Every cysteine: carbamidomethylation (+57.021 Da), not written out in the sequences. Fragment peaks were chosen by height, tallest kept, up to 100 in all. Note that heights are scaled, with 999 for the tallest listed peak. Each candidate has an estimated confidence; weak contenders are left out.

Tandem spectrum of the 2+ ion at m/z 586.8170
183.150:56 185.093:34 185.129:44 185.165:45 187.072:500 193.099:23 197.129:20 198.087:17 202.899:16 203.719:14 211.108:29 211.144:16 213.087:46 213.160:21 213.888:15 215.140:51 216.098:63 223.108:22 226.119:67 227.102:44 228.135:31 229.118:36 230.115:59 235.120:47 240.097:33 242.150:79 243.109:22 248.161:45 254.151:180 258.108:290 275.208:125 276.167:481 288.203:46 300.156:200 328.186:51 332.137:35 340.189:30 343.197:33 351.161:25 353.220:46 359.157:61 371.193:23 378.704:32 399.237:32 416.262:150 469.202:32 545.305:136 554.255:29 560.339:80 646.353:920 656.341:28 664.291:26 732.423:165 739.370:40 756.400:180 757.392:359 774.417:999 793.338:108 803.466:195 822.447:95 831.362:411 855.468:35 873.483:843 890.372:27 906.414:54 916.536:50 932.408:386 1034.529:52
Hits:
  EGIVQTEQIR [high, 99%]
Calculated monoisotopic mass: 1171.6197 Da
Precursor mass error: -0.2 ppm
Matched intensity: 60%
Bonds covered: 7 of 9
Organism: Homo sapiens
Neutral mass: 1171.619 Da
Peak annotations: {"int(IV-CO)": 185.165, "b2": 187.072, "int(IV)": 213.160, "int(VQ)": 228.135, "int(QT)": 230.115, "int(EQ-H2O)": 240.097, "int(QI)": 242.150, "int(EQ)": 258.108, "y2": 288.203, "b3": 300.156, "int(QTE)": 359.157, "int(EQI)": 371.193, "y6-H2O(2+)": 378.704, "y3-NH3": 399.237, "y3": 416.262, "y4": 545.305, "y5": 646.353, "b7-H2O": 739.370, "y6-H2O": 756.400, "y6-NH3": 757.392, "y6": 774.417, "y7-H2O": 855.468, "y7": 873.483}

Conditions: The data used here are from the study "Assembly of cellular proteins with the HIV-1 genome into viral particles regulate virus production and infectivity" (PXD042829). This sample is of Homo sapiens origin. The sample: strain: SupT1; material: whole-cell lysate; dataset: whole-cell proteome. The proteins had been digested by trypsin. MS/MS acquired on Q Exactive. Note that fragments of known charge are reported as if singly charged.